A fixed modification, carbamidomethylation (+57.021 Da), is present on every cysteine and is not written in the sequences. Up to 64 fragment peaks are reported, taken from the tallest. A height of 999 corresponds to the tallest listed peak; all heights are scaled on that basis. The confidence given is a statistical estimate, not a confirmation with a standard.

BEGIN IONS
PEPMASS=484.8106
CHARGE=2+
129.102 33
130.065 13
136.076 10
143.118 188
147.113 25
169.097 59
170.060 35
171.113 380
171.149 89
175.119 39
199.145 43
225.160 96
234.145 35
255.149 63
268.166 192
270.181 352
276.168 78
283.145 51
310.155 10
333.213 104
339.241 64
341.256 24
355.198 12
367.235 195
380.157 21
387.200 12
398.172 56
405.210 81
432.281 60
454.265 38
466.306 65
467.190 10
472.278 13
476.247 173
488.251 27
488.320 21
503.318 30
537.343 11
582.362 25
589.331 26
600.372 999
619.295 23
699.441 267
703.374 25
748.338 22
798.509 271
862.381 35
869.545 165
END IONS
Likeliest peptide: VAVVPAVVSK (confidence 99%)
Molecular formula: C45H81N11O12 | Theoretical neutral mass: 967.6066 Da | Share of listed intensity explained: 78% | Measured neutral mass: 967.607 Da
Assigned peaks: [(129.102, "y1-H2O"), (143.118, "a2"), (147.113, "y1"), (169.097, "internal PA"), (171.113, "b2"), (171.149, "internal VV-CO"), (199.145, "internal VV"), (234.145, "y2"), (268.166, "internal VPA"), (270.181, "b3"), (333.213, "y3"), (367.235, "internal AVVP"), (432.281, "y4"), (454.265, "internal PAVVS"), (466.306, "b5"), (503.318, "y5"), (537.343, "b6"), (582.362, "y6-H2O"), (600.372, "y6"), (699.441, "y7"), (798.509, "y8"), (869.545, "y9")]

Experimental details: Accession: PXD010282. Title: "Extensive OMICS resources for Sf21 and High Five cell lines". Species listed for the study: Spodoptera frugiperda and Trichoplusia ni. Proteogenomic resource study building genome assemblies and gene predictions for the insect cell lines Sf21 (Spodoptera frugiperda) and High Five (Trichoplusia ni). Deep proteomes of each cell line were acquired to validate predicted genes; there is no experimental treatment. Experimental condition: strain: High Five; material: cells; extract: tryptic peptides, high pH reversed-phase prefractionated; method: MaxQuant Andromeda peak list, HCD FTMS. Proteolysis was carried out with trypsin. Fragment peaks have been charge-reduced to 1+ wherever their charge could be determined.